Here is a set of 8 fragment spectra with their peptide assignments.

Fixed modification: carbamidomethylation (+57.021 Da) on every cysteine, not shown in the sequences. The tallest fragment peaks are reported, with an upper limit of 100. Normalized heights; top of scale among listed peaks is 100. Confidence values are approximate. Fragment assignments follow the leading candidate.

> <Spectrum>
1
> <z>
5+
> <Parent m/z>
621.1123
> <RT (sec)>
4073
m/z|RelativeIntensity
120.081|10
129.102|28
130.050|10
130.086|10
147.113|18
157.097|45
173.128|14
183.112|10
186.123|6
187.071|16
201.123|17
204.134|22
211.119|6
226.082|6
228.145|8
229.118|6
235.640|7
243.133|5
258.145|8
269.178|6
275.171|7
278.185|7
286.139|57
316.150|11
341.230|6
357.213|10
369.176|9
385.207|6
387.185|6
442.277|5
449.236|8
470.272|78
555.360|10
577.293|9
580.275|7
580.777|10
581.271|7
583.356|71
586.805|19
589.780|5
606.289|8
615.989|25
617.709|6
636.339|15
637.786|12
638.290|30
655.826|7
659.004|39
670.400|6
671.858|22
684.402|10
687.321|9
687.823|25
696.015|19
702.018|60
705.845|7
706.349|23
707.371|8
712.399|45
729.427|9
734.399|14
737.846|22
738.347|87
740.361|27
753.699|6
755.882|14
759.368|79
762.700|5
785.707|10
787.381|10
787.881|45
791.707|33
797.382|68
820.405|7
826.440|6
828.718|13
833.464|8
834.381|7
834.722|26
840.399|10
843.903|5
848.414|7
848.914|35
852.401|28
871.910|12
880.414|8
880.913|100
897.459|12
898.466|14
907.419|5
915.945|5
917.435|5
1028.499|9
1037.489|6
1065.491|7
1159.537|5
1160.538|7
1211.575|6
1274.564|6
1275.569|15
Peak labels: 147.113 y1 | 204.134 y2 | 275.171 y3 | 449.236 y5 | 577.293 y7 | 917.435 y10 | 586.805 y12^2 | 636.339 y13^2 | 671.858 y14^2 | 707.371 y15^2 | 615.989 y18^3 | 659.004 y19^3 | 702.018 y20^3 | 740.361 y21^3 | 759.368 y22^3 | 797.382 y23^3 | 840.399 y24^3 | 228.145 b2 | 341.230 b3 | 470.272 b4 | 235.640 b4^2 | 583.356 b5 | 712.399 b6 | 826.440 b7 | 880.414 b15^2 | 129.102 y1-H2O | 130.086 y1-NH3 | 186.123 y2-H2O | 258.145 y3-NH3 | 211.119 b2-NH3 | 871.910 b15-NH3^2 | 907.419 b16-NH3^2 | 442.277 a4 | 555.360 a5 | 684.402 a6 | 617.709 parent-NH3^5 | 243.133 int(IE) | 120.081 imm F
Interpretation: ARIELENGDEEERFAAVVRPQDGASSAGK
Reliability: 0.99
Lower-ranked matches: none

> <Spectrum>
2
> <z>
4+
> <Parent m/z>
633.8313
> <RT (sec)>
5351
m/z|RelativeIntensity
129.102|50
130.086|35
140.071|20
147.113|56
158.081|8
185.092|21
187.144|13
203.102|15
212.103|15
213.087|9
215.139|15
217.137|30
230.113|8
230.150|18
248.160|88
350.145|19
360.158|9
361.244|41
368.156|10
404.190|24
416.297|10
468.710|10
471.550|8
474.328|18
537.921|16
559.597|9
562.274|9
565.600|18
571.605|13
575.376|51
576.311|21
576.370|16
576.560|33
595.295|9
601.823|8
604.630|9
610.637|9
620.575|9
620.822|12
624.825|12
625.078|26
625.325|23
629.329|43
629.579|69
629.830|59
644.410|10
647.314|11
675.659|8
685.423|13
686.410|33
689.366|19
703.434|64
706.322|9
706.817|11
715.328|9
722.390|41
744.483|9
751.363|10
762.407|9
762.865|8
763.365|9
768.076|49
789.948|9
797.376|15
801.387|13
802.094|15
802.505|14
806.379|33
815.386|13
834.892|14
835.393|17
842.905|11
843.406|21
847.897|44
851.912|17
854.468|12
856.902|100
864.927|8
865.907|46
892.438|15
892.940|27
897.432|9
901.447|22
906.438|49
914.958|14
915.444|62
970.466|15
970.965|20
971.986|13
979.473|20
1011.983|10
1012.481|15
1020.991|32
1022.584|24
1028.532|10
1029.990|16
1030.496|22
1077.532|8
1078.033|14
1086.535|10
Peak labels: 147.113 y1 | 248.160 y2 | 361.244 y3 | 474.328 y4 | 575.376 y5 | 703.434 y6 | 802.505 y7 | 789.948 y14^2 | 854.468 y15^2 | 689.366 y18^3 | 722.390 y19^3 | 768.076 y20^3 | 576.311 y20^4 | 368.156 b3 | 715.328 b12^2 | 815.386 b14^2 | 865.907 b15^2 | 915.444 b16^2 | 979.473 b17^2 | 1029.990 b18^2 | 1086.535 b19^2 | 129.102 y1-H2O | 130.086 y1-NH3 | 230.150 y2-H2O | 685.423 y6-H2O | 686.410 y6-NH3 | 213.087 b2-H2O | 350.145 b3-H2O | 404.190 b7-H2O^2 | 468.710 b8-H2O^2 | 706.322 b12-H2O^2 | 706.817 b12-NH3^2 | 762.865 b13-H2O^2 | 806.379 b14-H2O^2 | 856.902 b15-H2O^2 | 906.438 b16-H2O^2 | 970.466 b17-H2O^2 | 970.965 b17-NH3^2 | 1020.991 b18-H2O^2 | 1077.532 b19-H2O^2 | 1078.033 b19-NH3^2 | 203.102 a2 | 629.329 parent-H2O^4 | 629.579 parent-NH3^4 | 187.144 int(TL-CO) | 212.103 int(QT-H2O) | 215.139 int(TL) | 230.113 int(QT) | 576.560 y20^4 M+1 | 629.830 parent-NH3^4 M+1 | 763.365 b13-H2O^2 M+1 | 1030.496 b18^2 M+1
Interpretation: ETHVRSDEFGRDLSTVQTLLTK
Reliability: 0.99
Lower-ranked matches: none

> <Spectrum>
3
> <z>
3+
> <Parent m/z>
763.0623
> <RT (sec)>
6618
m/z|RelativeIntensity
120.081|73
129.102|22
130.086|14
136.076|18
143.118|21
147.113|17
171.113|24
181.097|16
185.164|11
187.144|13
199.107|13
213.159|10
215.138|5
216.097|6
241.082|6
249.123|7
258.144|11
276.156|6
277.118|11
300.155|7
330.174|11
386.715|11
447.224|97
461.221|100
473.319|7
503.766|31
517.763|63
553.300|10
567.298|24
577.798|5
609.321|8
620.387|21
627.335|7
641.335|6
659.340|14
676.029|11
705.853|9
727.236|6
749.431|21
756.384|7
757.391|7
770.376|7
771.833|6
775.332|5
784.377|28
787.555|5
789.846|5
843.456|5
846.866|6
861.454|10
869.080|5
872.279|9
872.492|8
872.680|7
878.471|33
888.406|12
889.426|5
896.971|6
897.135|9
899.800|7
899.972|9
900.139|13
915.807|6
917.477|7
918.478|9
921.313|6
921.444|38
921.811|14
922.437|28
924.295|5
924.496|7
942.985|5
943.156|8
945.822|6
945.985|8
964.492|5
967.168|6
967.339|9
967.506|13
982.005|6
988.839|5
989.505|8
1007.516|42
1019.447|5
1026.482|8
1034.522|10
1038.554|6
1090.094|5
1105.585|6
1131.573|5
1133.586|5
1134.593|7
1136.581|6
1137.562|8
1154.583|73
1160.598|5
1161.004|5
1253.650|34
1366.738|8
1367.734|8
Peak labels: 147.113 y1 | 473.319 y4 | 620.387 y5 | 749.431 y6 | 878.471 y7 | 1007.516 y8 | 1154.583 y9 | 577.798 y9^2 | 1253.650 y10 | 627.335 y10^2 | 1366.738 y11 | 784.377 b6 | 921.444 b7 | 461.221 b7^2 | 1034.522 b8 | 517.763 b8^2 | 1133.586 b9 | 567.298 b9^2 | 129.102 y1-H2O | 130.086 y1-NH3 | 861.454 y7-NH3 | 989.505 y8-H2O | 1136.581 y9-H2O | 1137.562 y9-NH3 | 756.384 a6 | 757.391 parent-NH3^3 | 185.164 int(LV-CO) | 213.159 int(LV) | 249.123 int(FE-CO) | 277.118 int(FE) | 120.081 imm F | 1134.593 b9 M+1 | 1367.734 y11 M+1
Interpretation: FDARFFHLVFEEEFGRIK
Reliability: 0.99
Lower-ranked matches: none

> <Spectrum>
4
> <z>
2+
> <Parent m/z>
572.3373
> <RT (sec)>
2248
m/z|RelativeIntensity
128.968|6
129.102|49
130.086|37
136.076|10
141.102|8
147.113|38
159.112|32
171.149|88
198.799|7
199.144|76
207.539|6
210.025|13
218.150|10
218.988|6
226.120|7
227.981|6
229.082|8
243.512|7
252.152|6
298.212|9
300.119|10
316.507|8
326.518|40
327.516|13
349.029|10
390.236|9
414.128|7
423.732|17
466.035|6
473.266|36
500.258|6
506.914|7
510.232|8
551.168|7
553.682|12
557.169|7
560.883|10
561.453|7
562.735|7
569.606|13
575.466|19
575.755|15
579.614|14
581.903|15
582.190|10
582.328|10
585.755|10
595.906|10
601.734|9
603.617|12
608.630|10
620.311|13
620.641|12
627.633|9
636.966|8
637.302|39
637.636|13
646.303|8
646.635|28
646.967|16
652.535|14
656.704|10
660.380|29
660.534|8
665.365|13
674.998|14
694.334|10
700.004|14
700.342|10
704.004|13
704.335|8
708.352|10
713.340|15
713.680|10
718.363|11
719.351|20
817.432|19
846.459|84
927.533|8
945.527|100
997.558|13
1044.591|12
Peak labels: 147.113 y1 | 218.150 y2 | 390.236 y4 | 660.380 y6 | 846.459 y7 | 423.732 y7^2 | 945.527 y8 | 473.266 y8^2 | 1044.591 y9 | 199.144 b2 | 298.212 b3 | 997.558 b9 | 129.102 y1-H2O | 130.086 y1-NH3 | 171.149 a2
Interpretation: VVVWNRTAAK
Reliability: 0.99
Lower-ranked matches: none

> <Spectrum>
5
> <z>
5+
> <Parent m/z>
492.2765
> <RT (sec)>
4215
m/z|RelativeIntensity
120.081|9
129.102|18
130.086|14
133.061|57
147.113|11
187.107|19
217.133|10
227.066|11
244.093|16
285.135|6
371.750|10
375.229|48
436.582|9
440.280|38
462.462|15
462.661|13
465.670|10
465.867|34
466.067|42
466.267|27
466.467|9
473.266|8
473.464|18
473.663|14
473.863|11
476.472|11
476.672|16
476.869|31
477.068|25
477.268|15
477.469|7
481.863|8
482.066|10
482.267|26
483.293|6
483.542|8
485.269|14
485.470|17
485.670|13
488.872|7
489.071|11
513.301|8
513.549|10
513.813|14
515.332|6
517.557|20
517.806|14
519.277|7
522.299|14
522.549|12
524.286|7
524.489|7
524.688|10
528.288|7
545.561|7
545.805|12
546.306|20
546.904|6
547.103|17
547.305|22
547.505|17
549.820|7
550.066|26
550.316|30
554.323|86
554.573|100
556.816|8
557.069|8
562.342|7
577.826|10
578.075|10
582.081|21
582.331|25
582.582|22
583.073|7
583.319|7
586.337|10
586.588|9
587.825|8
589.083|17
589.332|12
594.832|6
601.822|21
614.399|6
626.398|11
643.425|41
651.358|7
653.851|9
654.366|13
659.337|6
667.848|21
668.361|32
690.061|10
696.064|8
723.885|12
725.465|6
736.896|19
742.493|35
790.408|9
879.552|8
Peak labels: 147.113 y1 | 643.425 y5 | 742.493 y6 | 371.750 y6^2 | 879.552 y7 | 440.280 y7^2 | 513.813 y8^2 | 562.342 y9^2 | 375.229 y9^3 | 554.323 y13^3 | 244.093 b2 | 667.848 b10^2 | 129.102 y1-H2O | 130.086 y1-NH3 | 626.398 y5-NH3 | 725.465 y6-NH3 | 227.066 b2-NH3 | 659.337 b10-NH3^2 | 488.872 parent-NH3^5 | 120.081 imm F | 489.071 parent-NH3^5 M+1
Interpretation: DQFHIRMRLHPFHVIRINK
Reliability: 0.90
Lower-ranked matches: none

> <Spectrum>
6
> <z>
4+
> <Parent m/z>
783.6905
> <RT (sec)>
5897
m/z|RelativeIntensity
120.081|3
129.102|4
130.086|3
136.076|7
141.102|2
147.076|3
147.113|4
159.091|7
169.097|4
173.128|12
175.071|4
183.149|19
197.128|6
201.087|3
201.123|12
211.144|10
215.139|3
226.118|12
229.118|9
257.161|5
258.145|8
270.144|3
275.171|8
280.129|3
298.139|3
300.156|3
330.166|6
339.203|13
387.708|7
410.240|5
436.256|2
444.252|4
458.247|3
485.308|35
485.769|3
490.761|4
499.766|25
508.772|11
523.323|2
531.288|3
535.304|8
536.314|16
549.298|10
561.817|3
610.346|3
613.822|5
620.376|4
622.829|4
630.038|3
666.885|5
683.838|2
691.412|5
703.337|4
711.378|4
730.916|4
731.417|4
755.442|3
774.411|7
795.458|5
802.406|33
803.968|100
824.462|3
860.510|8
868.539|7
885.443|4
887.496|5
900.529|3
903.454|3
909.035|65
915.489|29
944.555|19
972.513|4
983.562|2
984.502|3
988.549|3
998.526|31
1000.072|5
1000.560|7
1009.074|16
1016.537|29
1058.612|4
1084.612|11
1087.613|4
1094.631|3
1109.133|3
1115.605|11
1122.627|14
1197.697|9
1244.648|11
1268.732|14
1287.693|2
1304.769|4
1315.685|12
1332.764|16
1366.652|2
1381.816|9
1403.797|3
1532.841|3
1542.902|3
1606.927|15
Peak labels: 147.113 y1 | 275.171 y2 | 485.308 y4 | 868.539 y7 | 983.562 y8 | 1084.612 y9 | 1197.697 y10 | 1268.732 y11 | 1381.816 y12 | 691.412 y12^2 | 755.442 y13^2 | 1606.927 y14 | 803.968 y14^2 | 536.314 y14^3 | 860.510 y15^2 | 909.035 y16^2 | 944.555 y17^2 | 630.038 y17^3 | 1009.074 y18^2 | 1058.612 y19^2 | 1109.133 y20^2 | 175.071 b2 | 531.288 b5 | 703.337 b7 | 802.406 b8 | 915.489 b9 | 458.247 b9^2 | 1016.537 b10 | 508.772 b10^2 | 1115.605 b11 | 1244.648 b12 | 622.829 b12^2 | 1315.685 b13 | 129.102 y1-H2O | 130.086 y1-NH3 | 257.161 y2-H2O | 258.145 y2-NH3 | 795.458 y14-NH3^2 | 900.529 y16-NH3^2 | 1000.072 y18-H2O^2 | 1000.560 y18-NH3^2 | 270.144 b3-H2O | 998.526 b10-H2O | 499.766 b10-H2O^2 | 549.298 b11-H2O^2 | 613.822 b12-H2O^2 | 147.076 a2 | 774.411 a8 | 887.496 a9 | 1087.613 a11 | 1287.693 a13 | 141.102 int(AP-CO) | 169.097 int(AP) | 173.128 int(SL-CO) | 183.149 int(PL-CO) | 197.128 int(LT-H2O) | 201.087 int(EA) | 201.123 int(SL) | 211.144 int(PL) | 215.139 int(LT) | 226.118 int(PQ) | 229.118 int(VE) | 280.129 int(EAP-H2O) | 298.139 int(EAP) | 300.156 int(VEA) | 330.166 int(TVE) | 339.203 int(LPQ) | 410.240 int(PQLA) | 436.256 int(PLPQ) | 523.323 int(PQLAI) | 620.376 int(PLPQLA)
Interpretation: SSLSRDGVLTVEAPLPQLAITDRNIPIQK
Reliability: 0.99
Lower-ranked matches: none

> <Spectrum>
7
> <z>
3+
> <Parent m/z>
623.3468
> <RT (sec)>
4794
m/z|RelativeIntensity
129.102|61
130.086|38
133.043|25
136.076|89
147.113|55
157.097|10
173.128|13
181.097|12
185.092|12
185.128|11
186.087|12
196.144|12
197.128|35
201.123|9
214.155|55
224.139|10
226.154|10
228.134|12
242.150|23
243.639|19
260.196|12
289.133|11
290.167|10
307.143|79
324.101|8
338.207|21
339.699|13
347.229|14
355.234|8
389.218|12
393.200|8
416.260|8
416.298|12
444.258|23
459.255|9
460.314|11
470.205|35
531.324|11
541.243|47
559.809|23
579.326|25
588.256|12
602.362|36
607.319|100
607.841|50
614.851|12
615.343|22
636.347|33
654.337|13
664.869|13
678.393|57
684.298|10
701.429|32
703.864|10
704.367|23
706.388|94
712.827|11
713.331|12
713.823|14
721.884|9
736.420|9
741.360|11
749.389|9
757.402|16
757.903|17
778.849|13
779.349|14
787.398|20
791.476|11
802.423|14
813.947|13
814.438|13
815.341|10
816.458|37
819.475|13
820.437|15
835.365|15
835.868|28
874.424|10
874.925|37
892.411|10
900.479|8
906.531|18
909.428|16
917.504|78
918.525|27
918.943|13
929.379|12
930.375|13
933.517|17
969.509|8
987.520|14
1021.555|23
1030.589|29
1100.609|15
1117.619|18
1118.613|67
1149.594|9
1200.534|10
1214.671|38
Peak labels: 147.113 y1 | 260.196 y2 | 416.298 y3 | 531.324 y4 | 602.362 y5 | 701.429 y6 | 816.458 y7 | 917.504 y8 | 459.255 y8^2 | 1030.589 y9 | 1117.619 y10 | 1214.671 y11 | 607.841 y11^2 | 664.869 y12^2 | 721.884 y13^2 | 757.402 y14^2 | 813.947 y15^2 | 242.150 b2 | 355.234 b3 | 129.102 y1-H2O | 130.086 y1-NH3 | 900.479 y8-NH3 | 224.139 b2-H2O | 338.207 b3-NH3 | 636.347 b6-H2O | 820.437 b8-H2O | 933.517 b9-H2O | 1149.594 b11-H2O | 214.155 a2 | 757.903 y14^2 M+1
Interpretation: QLLANNPSLTDVADRIK
Reliability: 0.99
Lower-ranked matches: none

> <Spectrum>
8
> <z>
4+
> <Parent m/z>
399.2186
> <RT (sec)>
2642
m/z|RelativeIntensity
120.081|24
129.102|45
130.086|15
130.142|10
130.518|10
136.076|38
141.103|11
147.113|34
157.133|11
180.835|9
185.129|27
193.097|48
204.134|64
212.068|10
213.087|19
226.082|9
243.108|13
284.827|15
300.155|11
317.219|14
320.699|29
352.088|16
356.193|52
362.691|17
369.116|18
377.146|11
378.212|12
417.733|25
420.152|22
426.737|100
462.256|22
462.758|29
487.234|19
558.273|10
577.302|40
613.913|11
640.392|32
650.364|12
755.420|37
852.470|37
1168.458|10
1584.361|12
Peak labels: 147.113 y1 | 640.392 y5 | 320.699 y5^2 | 755.420 y6 | 378.212 y6^2 | 852.470 y7 | 426.737 y7^2 | 284.827 y7^3 | 462.256 y8^2 | 356.193 b3 | 487.234 b4 | 558.273 b5 | 129.102 y1-H2O | 130.086 y1-NH3 | 417.733 y7-H2O^2 | 157.133 int(AI-CO) | 185.129 int(AI) | 213.087 int(PD) | 243.108 int(NQ)
Interpretation: INQMAIAPDSHRLK
Reliability: 0.99
Lower-ranked matches: none

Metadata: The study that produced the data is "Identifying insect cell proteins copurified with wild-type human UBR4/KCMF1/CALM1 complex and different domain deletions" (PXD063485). The sample analysed here came from Trichoplusia ni. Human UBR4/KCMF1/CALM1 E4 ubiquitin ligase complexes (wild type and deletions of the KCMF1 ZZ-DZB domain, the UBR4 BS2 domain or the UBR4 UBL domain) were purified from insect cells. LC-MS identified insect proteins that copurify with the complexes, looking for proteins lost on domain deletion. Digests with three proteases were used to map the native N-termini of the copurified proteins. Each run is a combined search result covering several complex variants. Sample conditions: strain: High Five cells; material: purified recombinant human UBR4/KCMF1/CALM1 complex with copurified insect proteins; extract: HisTrap affinity and size-exclusion purification. Digestion protease: trypsin. Spectra from Orbitrap Exploris 480, fragmentation method HCD.